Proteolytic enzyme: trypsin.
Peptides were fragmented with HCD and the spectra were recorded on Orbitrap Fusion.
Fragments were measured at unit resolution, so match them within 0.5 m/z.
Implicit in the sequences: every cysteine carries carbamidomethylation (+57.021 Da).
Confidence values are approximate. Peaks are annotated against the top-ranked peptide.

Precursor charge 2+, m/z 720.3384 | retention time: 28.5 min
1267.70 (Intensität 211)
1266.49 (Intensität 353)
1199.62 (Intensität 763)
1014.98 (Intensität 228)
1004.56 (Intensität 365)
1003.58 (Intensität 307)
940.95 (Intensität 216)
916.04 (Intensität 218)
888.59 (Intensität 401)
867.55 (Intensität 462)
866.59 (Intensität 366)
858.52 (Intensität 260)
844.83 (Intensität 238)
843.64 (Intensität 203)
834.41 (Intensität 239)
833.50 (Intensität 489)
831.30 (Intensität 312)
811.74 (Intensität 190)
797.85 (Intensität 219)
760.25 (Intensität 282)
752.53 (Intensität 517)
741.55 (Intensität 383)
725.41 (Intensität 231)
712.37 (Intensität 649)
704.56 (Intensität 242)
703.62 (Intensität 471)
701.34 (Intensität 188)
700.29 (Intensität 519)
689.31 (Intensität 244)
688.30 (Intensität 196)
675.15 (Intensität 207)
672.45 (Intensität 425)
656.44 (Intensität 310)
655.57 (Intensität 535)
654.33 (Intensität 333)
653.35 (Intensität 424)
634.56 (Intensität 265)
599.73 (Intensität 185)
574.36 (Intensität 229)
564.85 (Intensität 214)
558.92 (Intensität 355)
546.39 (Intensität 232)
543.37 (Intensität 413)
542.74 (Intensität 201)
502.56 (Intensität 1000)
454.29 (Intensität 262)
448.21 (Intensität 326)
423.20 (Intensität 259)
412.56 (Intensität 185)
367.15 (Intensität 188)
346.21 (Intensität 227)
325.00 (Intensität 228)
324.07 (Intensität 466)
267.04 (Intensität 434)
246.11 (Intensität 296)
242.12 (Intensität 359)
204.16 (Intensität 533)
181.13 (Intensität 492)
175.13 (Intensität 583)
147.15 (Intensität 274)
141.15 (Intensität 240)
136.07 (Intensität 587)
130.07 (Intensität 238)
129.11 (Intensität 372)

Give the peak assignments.
y1 +K (147.15), y2 +G (204.16), y3 +Y (367.15), y4 +S (454.29), y6 +AQ (653.35), y7 +V (752.53), y8 +N (866.59), y9 +H (1003.58), y9^2 (502.56), y10^2 +I (558.92), b2 +YC (324.07), b4 +IH (574.36), b5 +N (688.30), b7 +VA (858.52), y1-18 (129.11), a4 (546.39)

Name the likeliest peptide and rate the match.
YCIHNVAQSYGK
Match probability: 99%

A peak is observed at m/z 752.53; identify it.
That's y7 at m/z 752.53, in other words the last 7 residues (VAQSYGK), charge 1+.

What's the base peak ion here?
m/z 502.56 corresponds to y9^2, i.e. the last 9 residues (HNVAQSYGK), charge 2+.

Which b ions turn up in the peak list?
b2, b4, b5 and b7.